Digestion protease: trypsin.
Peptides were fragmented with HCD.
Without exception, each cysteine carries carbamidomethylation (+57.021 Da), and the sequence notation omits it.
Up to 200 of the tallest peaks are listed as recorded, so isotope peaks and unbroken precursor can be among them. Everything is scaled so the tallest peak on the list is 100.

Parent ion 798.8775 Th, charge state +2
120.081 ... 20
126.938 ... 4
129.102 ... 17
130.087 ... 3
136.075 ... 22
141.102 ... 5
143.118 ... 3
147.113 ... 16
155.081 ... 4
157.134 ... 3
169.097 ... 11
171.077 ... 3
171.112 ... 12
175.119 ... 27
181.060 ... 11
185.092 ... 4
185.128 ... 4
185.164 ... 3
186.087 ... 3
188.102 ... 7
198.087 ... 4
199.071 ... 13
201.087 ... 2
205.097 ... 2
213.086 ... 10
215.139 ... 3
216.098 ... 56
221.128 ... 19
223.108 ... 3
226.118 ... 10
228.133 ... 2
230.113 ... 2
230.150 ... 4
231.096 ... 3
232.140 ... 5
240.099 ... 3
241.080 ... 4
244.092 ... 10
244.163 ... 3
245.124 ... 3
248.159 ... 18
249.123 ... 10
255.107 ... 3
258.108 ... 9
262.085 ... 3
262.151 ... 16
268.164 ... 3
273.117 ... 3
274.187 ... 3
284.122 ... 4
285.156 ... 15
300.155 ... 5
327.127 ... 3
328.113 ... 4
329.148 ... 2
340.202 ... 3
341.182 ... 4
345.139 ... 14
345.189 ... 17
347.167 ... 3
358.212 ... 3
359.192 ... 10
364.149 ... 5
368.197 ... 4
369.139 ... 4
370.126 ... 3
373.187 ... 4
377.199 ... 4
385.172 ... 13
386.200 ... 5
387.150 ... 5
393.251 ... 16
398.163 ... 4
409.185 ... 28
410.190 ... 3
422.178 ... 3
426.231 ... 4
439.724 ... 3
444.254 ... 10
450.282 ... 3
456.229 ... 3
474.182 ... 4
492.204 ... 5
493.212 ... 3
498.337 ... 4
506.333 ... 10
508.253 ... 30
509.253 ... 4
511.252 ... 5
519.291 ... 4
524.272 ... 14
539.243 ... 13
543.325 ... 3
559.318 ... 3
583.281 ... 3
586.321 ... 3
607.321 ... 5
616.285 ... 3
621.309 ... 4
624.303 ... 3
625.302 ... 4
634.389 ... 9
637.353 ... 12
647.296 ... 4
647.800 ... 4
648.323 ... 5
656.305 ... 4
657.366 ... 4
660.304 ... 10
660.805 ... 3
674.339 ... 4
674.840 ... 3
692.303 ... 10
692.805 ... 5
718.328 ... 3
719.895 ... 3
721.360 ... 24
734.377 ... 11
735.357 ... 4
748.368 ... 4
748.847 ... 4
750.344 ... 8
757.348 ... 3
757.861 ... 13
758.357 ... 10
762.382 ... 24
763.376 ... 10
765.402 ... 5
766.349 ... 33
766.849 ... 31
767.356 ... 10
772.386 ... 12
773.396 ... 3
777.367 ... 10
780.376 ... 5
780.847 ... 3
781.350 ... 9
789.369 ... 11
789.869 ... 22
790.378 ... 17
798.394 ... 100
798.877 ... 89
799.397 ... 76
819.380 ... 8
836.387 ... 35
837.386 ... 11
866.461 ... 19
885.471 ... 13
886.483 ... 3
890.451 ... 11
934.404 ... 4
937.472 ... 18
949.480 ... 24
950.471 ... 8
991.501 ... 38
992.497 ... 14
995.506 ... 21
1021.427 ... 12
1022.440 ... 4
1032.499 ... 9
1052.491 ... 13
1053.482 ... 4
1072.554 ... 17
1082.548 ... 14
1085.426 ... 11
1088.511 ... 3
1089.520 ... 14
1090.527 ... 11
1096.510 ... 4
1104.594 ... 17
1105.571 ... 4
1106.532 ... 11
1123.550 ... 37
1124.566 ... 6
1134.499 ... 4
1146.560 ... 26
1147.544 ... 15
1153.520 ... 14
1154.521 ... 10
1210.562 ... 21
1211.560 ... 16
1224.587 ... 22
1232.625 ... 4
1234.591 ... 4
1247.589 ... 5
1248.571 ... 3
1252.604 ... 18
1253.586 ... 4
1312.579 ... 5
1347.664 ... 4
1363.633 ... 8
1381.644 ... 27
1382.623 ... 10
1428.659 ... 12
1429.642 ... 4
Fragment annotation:
120.08  Imm-F
129.10  y1-H2O
130.09  y1-NH3
147.11  y1
188.10  a2
198.09  b2-H2O
199.07  b2-NH3
216.10  b2
230.15  y2-H2O
248.16  y2
327.13  b3-H2O
328.11  b3-NH3
345.14  b3
359.19  y3-H2O
369.14  internal QEE-H2O
377.20  y3
387.15  internal QEE
474.18  b4
524.27  y4
637.35  y5
765.40  y6
789.87  p-H2O++
790.38  p-H2O++ 13C
798.88  p++
866.46  y7
995.51  y8
1106.53  y9-NH3
1123.55  y9
1234.59  y10-H2O
1252.60  y10
1363.63  y11-H2O
1381.64  y11
Ranked matches:
1. SQEEQETQLFETK 90%
Modifications: none
Formula: C67H105N17O28
Monoisotopic mass: 1595.7315 Da
Error: +5.6 ppm
Bond coverage: 11 of 12
Order not fixed by the main ion series: S1-Q2
Probable co-eluting peptide: TFDQLTLEESKER, 2+, precursor 798.40. Ions: y1 175.12, b2 249.12, b3 364.15, b4 492.20, y4 519.29, y6 777.37, y7 890.45, y8 991.50, y11 1347.66